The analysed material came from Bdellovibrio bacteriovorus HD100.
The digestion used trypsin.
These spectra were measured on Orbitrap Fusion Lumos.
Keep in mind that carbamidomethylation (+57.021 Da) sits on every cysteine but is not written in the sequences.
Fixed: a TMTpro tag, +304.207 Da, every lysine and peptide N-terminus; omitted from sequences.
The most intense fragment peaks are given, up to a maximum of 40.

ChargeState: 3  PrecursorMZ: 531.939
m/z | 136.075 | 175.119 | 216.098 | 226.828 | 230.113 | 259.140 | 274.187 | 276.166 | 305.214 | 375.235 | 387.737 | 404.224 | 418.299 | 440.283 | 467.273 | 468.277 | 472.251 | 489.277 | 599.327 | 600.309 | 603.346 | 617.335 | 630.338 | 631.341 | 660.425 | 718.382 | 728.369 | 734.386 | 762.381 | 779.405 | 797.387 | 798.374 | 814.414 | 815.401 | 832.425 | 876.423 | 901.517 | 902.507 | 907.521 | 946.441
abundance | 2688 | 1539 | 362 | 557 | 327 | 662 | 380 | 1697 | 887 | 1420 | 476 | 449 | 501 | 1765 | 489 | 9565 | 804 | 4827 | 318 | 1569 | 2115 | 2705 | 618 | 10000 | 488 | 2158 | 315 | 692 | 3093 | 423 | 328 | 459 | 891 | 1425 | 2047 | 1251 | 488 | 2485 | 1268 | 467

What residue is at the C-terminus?
Arginine (R)

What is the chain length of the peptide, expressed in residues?
Its length is 10 residues.

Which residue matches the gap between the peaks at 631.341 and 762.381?
The gap amounts to 131.040; the matching residue is methionine (M) at residue mass 131.040.

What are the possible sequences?
YYMNTQNVTR (near certain, 99%)

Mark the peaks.
imm. Y = 136.075; y1 = 175.119; NT internal = 216.098; TQ internal = 230.113; y2-NH3 = 259.140; y2 = 276.166; intact tag = 305.214; y3 = 375.235; a1 = 440.283; b1 = 468.277; y4-NH3 = 472.251; y4 = 489.277; y5-H2O = 599.327; y5-NH3 = 600.309; a2 = 603.346; y5 = 617.335; b2 = 631.341; y6 = 718.382; a3 = 734.386; b3 = 762.381; y7-H2O = 814.414; y7-NH3 = 815.401; y7 = 832.425; b4 = 876.423; y8-NH3 = 946.441

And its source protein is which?
Outer membrane protein beta-barrel domain-containing protein (Bd1946, Q6MLR1), residues 150 to 159.

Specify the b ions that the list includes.
b1, b2, b3 and b4.

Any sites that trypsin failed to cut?
None.

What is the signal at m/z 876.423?
The peak at m/z 876.423 belongs to b4, i.e. the first 4 residues (YYMN), charge 1+.